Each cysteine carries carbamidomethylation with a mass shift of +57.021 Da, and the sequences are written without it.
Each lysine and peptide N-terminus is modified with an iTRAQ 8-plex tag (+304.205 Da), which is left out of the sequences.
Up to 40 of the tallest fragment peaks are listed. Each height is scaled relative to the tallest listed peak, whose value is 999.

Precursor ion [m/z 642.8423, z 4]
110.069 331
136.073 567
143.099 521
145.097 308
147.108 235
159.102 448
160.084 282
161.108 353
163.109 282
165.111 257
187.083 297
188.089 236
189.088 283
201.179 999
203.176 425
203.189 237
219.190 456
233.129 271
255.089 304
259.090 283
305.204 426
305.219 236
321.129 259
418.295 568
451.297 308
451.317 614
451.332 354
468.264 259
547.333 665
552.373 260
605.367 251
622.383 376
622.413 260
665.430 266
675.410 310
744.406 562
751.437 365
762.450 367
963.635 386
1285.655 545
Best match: LEQSVELDNVNNSAEGNK (90%)
Calculated monoisotopic mass: 2567.3288 Da; Error: +4.4 ppm; Bonds covered: 6 of 17; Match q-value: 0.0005; Source protein: FAD/NAD(P)-binding domain-containing protein (Ahy_A03g015805, A0A445E1J5); Position in protein: 188-205; Species: Arachis hypogaea
Fragment matches: 418.295 b1, 451.317 y1, 547.333 b2, 605.367 y3-NH3, 622.383 y3, 675.410 b3, 744.406 b4-H2O, 751.437 y4

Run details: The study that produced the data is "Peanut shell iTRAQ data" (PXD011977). The analysed material came from Arachis hypogaea. The sample: run type: fraction series; material: shell; extract: high-pH reversed-phase peptide fraction; itraq channels: mixed treatment conditions. The proteins were cleaved with trypsin. Instrument used: TripleTOF 5600.